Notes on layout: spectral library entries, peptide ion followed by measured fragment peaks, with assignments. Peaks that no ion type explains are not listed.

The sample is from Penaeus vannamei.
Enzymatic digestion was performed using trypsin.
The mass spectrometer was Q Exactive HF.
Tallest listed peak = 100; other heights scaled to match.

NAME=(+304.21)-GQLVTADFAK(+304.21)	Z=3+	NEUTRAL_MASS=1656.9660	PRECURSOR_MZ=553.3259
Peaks
(288.12, 16) = int(TAD)
(305.21, 31) = tag ion
(451.31, 100) = y_1
(490.28, 63) = b_2
(522.35, 46) = y_2
(603.37, 65) = b_3
(669.41, 16) = y_3
(702.44, 27) = b_4
(784.44, 16) = y_4
(989.55, 21) = b_7
END
P(correct): 99%

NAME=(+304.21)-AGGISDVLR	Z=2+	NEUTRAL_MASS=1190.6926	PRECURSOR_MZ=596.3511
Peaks
(158.09, 15) = y_1-NH3
(175.12, 100) = y_1
(387.27, 58) = y_3
(589.33, 14) = y_5
(805.43, 39) = b_6
(816.46, 47) = y_8
END
P(correct): 98%

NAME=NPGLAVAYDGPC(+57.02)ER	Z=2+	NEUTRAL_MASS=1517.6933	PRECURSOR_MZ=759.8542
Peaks
(136.08, 12) = imm. Y
(155.08, 15) = int(PG)
(171.11, 9) = int(GL)
(175.12, 30) = y_1
(195.08, 14) = b_2-NH3
(212.10, 46) = b_2
(252.10, 18) = b_3-NH3
(268.16, 14) = int(PGL)
(269.12, 27) = b_3
(339.20, 17) = int(PGLA)
(354.21, 11) = a_4
(365.18, 17) = b_4-NH3
(382.21, 9) = b_4
(436.22, 16) = b_5-NH3
(453.24, 11) = b_5
(601.24, 10) = y_5-NH3
(618.27, 100) = y_5
(896.36, 16) = y_7
(967.39, 42) = y_8
(1066.46, 26) = y_9
(1137.50, 31) = y_10
END
P(correct): 99%

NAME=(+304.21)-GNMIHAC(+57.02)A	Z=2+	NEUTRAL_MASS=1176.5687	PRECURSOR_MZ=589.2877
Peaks
(110.07, 100) = imm. H
(209.10, 16) = int(HA)
(232.07, 11) = y_2-H2O
(250.08, 11) = y_2
(305.21, 8) = tag ion
(362.23, 9) = b_1
(429.23, 37) = b_5++
(458.18, 10) = y_4
(464.75, 13) = b_6++
(476.27, 16) = b_2
(579.31, 9) = a_3
(607.31, 45) = b_3
(692.40, 8) = a_4
(720.39, 53) = b_4
END
P(correct): 98%

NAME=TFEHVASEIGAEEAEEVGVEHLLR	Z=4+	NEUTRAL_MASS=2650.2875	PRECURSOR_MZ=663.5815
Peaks
(101.07, 16) = int(GA-CO)
(102.06, 43) = imm. E
(110.07, 30) = imm. H
(129.07, 25) = int(GA)
(173.09, 21) = int(AE-CO)
(175.12, 37) = y_1
(201.09, 52) = int(AE)
(221.13, 17) = a_2
(241.08, 26) = int(EE-H2O)
(259.09, 42) = int(EE)
(288.20, 19) = y_2
(312.12, 17) = int(AEE-H2O)
(330.13, 35) = int(AEE)
(412.25, 18) = y_7++
(461.78, 18) = y_8++
(515.23, 28) = b_4
(538.34, 33) = y_4
(614.29, 29) = b_5
(667.39, 31) = y_5
(685.33, 27) = b_6
(766.46, 16) = y_6
(823.48, 100) = y_7
(883.39, 31) = b_8-H2O
(901.41, 38) = b_8
(922.55, 43) = y_8
(1051.59, 21) = y_9
(1180.63, 19) = y_10
END
P(correct): 99%